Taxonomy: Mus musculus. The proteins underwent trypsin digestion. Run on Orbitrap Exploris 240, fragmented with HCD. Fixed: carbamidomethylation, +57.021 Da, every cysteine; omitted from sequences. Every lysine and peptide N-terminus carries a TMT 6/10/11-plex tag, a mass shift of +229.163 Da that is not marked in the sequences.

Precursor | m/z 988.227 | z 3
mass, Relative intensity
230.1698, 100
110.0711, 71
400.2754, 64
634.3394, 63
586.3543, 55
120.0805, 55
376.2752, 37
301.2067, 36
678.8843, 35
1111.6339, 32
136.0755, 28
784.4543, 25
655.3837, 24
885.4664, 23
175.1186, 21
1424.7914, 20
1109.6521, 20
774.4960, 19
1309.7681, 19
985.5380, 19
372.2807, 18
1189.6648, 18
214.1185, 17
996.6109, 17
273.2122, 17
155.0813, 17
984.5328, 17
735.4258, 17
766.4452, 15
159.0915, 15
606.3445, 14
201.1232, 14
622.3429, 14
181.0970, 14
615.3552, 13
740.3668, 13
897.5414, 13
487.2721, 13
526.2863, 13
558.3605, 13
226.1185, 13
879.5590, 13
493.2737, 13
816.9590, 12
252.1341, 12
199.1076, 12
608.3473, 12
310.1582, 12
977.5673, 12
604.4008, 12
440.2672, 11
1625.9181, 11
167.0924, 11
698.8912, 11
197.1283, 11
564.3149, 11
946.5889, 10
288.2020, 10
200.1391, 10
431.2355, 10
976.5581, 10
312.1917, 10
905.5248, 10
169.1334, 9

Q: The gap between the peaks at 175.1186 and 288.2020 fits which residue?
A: Spacing 113.0834 -> leucine or isoleucine (L/I), residue mass 113.0841.

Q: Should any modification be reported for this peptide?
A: No, there is none to report.

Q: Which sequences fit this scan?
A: AVWPTLVDINSLDSLTEAYKLR
Probability: 0.99

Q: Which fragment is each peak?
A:
- imm(Y), 136.0755
- imm(W), 159.0915
- y1, 175.1186
- tag ion, 230.1698
- a1, 273.2122
- y2, 288.2020
- b1, 301.2067
- internal-PTL, 312.1917
- a2, 372.2807
- b2, 400.2754
- internal-PTLVD, 526.2863
- a3, 558.3605
- b3, 586.3543
- y9^2, 655.3837
- b5-H2O, 766.4452
- b5, 784.4543
- y5, 879.5590
- b6, 897.5414
- b7, 996.6109
- y7, 1109.6521
- b8, 1111.6339
- y9, 1309.7681
- y10, 1424.7914